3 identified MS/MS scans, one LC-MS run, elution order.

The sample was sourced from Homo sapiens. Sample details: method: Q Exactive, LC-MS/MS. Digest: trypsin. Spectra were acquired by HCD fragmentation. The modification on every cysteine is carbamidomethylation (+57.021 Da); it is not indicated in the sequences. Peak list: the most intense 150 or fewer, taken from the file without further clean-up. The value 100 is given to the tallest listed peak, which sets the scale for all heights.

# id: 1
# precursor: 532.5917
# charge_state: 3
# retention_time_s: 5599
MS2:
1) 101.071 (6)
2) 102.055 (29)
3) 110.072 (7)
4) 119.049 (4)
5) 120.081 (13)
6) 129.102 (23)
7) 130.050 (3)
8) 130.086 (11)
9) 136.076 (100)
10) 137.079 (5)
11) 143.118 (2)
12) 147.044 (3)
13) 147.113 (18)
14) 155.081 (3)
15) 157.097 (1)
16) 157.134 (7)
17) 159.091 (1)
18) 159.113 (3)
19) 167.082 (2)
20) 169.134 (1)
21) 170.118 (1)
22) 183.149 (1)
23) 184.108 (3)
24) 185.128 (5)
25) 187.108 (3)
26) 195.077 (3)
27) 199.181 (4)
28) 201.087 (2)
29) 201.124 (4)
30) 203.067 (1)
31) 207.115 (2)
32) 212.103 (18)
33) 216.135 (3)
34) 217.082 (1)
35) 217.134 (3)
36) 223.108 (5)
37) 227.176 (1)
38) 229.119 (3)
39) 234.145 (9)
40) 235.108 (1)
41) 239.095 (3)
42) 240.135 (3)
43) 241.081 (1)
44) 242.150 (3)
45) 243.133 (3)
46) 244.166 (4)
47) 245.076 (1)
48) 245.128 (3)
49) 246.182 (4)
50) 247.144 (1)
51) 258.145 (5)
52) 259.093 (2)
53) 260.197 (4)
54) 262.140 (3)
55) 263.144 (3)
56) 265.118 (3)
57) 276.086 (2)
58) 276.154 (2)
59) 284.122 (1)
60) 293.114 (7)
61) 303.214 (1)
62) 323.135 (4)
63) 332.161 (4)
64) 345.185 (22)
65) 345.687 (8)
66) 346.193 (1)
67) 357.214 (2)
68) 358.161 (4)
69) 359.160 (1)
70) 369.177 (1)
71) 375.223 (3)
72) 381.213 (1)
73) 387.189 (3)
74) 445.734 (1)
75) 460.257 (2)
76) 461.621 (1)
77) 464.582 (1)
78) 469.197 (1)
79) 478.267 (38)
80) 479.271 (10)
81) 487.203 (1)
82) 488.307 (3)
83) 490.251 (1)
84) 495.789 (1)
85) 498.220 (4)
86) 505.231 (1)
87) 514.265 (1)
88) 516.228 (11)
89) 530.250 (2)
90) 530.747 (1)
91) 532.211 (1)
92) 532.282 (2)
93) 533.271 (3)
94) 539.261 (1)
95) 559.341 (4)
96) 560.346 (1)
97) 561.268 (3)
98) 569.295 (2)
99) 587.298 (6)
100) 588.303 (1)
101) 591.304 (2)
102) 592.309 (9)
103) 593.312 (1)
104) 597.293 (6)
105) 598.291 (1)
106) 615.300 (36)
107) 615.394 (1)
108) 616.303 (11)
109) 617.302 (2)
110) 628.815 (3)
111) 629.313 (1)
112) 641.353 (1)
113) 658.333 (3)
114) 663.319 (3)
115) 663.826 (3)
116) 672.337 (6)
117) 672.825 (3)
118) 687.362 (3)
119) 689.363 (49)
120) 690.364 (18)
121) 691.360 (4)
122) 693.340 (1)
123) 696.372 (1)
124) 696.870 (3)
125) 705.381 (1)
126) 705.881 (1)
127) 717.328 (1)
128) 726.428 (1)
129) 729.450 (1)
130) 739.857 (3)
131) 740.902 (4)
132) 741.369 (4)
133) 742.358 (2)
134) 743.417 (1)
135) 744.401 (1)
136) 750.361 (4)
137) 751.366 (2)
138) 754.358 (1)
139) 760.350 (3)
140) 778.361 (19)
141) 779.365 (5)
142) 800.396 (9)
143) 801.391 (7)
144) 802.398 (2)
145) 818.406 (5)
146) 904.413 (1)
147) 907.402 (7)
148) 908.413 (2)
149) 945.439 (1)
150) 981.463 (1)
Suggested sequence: KEEEVYEPNPFSK
Estimated confidence: 0.99
Other candidates: nothing close
Monoisotopic mass: 1594.7515 Da | Explained intensity: 71% | Precursor neutral mass: 1594.753 Da | Order taken from the database: K1-E2
Ion assignments: 102.06: imm E; 120.08: imm F; 129.10: y1-H2O; 130.09: y1-NH3; 136.08: imm Y; 137.08: imm Y M+1; 147.11: y1; 184.11: internal PN-CO; 201.12: internal EV-CO; 207.12: internal FS-CO; 212.10: internal PN; 216.14: y2-H2O; 217.13: internal PF-CO; 229.12: internal EV; 234.15: y2; 235.11: internal FS; 240.14: b2-H2O; 241.08: internal EE-H2O; 245.13: internal PF; 258.15: b2; 259.09: internal EE; 265.12: internal YE-CO; 293.11: internal YE; 332.16: internal PFS; 345.19: y6++; 345.69: y6++ M+1; 358.16: internal EEV; 369.18: b3-H2O; 381.21: y3; 387.19: b3; 460.26: y4-H2O; 478.27: y4; 479.27: y4 M+1; 487.20: internal EEEV; 498.22: b4-H2O; 516.23: b4; 592.31: y5; 593.31: y5 M+1; 597.29: b5-H2O; 598.29: b5-H2O M+1; 615.30: b5; 616.30: b5 M+1; 617.30: b5 M+2; 672.34: y6-NH3; 689.36: y6; 690.36: y6 M+1; 760.35: b6-H2O; 778.36: b6; 779.37: b6 M+1; 800.40: y7-H2O; 818.41: y7; 907.40: b7; 908.41: b7 M+1; 981.46: y8

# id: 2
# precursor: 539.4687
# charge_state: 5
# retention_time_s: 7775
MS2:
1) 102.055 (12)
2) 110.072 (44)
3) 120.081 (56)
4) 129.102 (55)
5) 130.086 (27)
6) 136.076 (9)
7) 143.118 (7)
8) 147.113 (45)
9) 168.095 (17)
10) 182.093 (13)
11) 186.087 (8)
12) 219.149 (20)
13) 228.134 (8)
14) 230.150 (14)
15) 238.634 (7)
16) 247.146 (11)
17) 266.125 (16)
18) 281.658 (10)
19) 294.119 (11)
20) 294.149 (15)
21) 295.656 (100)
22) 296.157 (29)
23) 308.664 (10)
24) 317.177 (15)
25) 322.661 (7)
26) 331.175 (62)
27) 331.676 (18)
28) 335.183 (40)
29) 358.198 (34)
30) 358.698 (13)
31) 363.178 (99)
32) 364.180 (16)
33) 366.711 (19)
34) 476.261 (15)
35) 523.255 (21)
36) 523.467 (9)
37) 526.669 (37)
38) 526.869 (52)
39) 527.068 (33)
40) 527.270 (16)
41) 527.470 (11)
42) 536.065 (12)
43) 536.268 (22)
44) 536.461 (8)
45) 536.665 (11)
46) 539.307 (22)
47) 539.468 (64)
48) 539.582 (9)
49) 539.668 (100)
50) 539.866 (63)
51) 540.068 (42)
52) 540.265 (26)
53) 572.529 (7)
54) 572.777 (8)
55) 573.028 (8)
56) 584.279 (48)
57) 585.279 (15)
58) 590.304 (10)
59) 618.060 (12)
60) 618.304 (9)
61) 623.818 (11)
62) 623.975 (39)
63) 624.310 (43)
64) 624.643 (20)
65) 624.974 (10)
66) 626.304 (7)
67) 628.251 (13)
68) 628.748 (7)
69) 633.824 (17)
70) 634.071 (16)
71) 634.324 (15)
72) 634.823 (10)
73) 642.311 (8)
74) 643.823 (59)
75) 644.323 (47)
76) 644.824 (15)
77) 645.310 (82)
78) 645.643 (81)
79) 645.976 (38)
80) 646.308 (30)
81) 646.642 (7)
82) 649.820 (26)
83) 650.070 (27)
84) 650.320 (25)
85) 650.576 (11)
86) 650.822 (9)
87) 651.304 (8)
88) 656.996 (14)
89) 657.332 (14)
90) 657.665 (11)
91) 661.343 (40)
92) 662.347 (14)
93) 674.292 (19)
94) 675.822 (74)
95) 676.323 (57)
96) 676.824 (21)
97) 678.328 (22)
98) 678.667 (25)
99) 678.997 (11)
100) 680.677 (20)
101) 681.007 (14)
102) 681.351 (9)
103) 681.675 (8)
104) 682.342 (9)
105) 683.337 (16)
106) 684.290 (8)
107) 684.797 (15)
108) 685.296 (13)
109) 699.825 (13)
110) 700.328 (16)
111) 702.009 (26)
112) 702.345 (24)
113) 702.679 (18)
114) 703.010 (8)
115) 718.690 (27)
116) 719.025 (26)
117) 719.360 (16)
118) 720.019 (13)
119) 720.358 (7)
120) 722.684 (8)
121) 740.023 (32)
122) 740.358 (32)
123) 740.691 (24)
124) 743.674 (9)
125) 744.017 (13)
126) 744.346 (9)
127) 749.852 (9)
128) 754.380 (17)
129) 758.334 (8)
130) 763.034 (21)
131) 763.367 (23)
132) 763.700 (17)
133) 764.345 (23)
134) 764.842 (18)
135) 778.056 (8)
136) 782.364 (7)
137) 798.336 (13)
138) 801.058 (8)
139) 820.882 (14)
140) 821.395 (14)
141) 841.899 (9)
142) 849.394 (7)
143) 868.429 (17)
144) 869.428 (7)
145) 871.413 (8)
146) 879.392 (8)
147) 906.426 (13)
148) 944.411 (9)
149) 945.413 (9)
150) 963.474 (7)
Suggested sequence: PGAHINAVGASRPDWRELDDELM(ox)K
Estimated confidence: 0.99
Other candidates: nothing close
Monoisotopic mass: 2692.3027 Da | Explained intensity: 60% | Precursor neutral mass: 2692.307 Da | Order taken from the database: P1-H4, A10-D14, W15-D19
Ion assignments: 102.06: imm E; 110.07: imm H; 129.10: y1-H2O; 130.09: y1-NH3; 147.11: y1; 182.09: b4++; 228.13: internal AVG; 230.15: y2-CH4SO; 238.63: b5++; 266.13: internal GAH; 294.15: y2; 295.66: b6++; 296.16: b6++ M+1; 322.66: b7-NH3++; 331.18: b7++; 331.68: b7++ M+1; 335.18: a4; 363.18: b4; 364.18: b4 M+1; 476.26: b5; 526.67: p-CH4SO^5; 526.87: p-CH4SO^5 M+1; 527.07: p-CH4SO^5 M+2; 527.27: p-CH4SO^5 M+3; 536.07: p-NH3^5; 536.27: p-NH3^5 M+1; 539.47: p^5; 539.67: p^5 M+1; 539.87: p^5 M+2; 540.07: p^5 M+3; 590.30: b6; 626.30: y15+++; 643.82: y10-CH4SO++; 644.32: y10-CH4SO++ M+1; 644.82: y10-CH4SO++ M+2; 645.31: y16+++; 645.64: y16+++ M+1; 645.98: y16+++ M+2; 646.31: y16+++ M+3; 651.30: y5; 661.34: b7; 662.35: b7 M+1; 675.82: y10++; 676.32: y10++ M+1; 676.82: y10++ M+2; 678.33: y17+++; 678.67: y17+++ M+1; 679.00: y17+++ M+2; 702.01: y18+++; 702.35: y18+++ M+1; 702.68: y18+++ M+2; 703.01: y18+++ M+3; 720.02: b20+++; 720.36: b20+++ M+1; 740.02: y19+++; 740.36: y19+++ M+1; 740.69: y19+++ M+2; 763.03: b21+++; 763.37: b21+++ M+1; 763.70: b21+++ M+2

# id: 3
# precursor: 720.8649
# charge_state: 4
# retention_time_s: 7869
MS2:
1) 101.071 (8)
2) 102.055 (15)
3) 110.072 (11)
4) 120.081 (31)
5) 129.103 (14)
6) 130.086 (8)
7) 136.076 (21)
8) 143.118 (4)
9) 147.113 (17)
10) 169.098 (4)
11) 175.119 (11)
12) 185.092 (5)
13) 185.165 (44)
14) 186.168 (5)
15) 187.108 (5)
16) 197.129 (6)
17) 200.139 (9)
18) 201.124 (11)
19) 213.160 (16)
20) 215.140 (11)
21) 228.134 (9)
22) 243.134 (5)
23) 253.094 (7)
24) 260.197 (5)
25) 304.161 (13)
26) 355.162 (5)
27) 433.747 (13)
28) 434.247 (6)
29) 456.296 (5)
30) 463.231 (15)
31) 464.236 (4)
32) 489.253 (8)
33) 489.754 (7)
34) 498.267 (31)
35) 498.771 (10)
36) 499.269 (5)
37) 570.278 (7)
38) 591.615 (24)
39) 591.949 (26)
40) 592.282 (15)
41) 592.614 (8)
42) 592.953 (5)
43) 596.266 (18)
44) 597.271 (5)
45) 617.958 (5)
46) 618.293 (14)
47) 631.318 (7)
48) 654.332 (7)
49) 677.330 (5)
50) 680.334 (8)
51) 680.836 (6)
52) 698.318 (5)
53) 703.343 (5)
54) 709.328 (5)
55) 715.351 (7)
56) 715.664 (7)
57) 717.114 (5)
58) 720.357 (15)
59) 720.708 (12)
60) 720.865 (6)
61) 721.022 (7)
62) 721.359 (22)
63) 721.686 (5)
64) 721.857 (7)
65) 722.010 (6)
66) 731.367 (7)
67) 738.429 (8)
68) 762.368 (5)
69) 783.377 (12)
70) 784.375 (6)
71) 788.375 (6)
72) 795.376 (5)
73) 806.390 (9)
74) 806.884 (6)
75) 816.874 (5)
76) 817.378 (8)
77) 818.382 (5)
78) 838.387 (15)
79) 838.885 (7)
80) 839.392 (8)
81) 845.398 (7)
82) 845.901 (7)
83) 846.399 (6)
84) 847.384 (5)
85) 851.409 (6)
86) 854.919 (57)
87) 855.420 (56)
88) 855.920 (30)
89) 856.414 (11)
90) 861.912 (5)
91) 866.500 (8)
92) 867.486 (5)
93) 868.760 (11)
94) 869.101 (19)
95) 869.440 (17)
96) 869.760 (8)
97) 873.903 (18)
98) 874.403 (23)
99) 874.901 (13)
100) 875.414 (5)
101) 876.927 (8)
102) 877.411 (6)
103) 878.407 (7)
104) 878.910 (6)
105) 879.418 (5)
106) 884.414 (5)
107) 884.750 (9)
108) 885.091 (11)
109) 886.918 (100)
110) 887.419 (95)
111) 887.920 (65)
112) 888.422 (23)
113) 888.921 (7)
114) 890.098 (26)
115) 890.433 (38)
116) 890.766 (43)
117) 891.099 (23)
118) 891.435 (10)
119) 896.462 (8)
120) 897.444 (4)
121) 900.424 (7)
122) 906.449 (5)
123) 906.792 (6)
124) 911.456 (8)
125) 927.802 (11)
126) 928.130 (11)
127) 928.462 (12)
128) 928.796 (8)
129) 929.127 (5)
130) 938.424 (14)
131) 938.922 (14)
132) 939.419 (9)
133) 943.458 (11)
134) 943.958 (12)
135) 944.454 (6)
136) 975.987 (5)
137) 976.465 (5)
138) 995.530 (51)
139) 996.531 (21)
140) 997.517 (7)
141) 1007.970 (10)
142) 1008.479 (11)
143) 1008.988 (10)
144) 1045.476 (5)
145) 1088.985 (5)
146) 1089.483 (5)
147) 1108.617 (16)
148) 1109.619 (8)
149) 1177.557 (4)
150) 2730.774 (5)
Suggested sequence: VLSRPNAQELPSM(ox)YQRLGLDYEER
Estimated confidence: 0.99
Other candidates: nothing close
Monoisotopic mass: 2879.4236 Da | Explained intensity: 62% | Precursor neutral mass: 2879.430 Da | Order taken from the database: S3-R4, P5-A7, S12-D20, Y21-E22
Ion assignments: 101.07: imm Q; 102.06: imm E; 136.08: imm Y; 175.12: y1; 185.09: internal PS; 185.17: a2; 186.17: a2 M+1; 201.12: internal LS; 213.16: b2; 215.14: internal EL-CO; 243.13: internal EL; 304.16: y2; 433.75: b8++; 434.25: b8++ M+1; 456.30: b4; 498.27: b9++; 498.77: b9++ M+1; 499.27: b9++ M+2; 591.62: y14+++; 591.95: y14+++ M+1; 592.28: y14+++ M+2; 592.61: y14+++ M+3; 596.27: y4; 597.27: y4 M+1; 631.32: y10-NH3++; 720.87: p++++; 738.43: b7; 806.39: y13-CH4SO++; 838.39: y13++; 838.89: y13++ M+1; 839.39: y13++ M+2; 854.92: y14-CH4SO++; 855.42: y14-CH4SO++ M+1; 855.92: y14-CH4SO++ M+2; 878.41: y14-NH3++; 878.91: y14-NH3++ M+1; 879.42: y14-NH3++ M+2; 886.92: y14++; 887.42: y14++ M+1; 887.92: y14++ M+2; 888.42: y14++ M+3; 890.10: y22+++; 890.43: y22+++ M+1; 890.77: y22+++ M+2; 891.10: y22+++ M+3; 911.46: y15-CH4SO++; 927.80: y23+++; 928.13: y23+++ M+1; 928.46: y23+++ M+2; 928.80: y23+++ M+3; 943.46: y15++; 943.96: y15++ M+1; 944.45: y15++ M+2; 975.99: y16-CH4SO++; 976.47: y8-H2O; 995.53: b9; 996.53: b9 M+1; 1007.97: y16++; 1008.48: y16++ M+1; 1008.99: y16++ M+2; 1108.62: b10; 1109.62: b10 M+1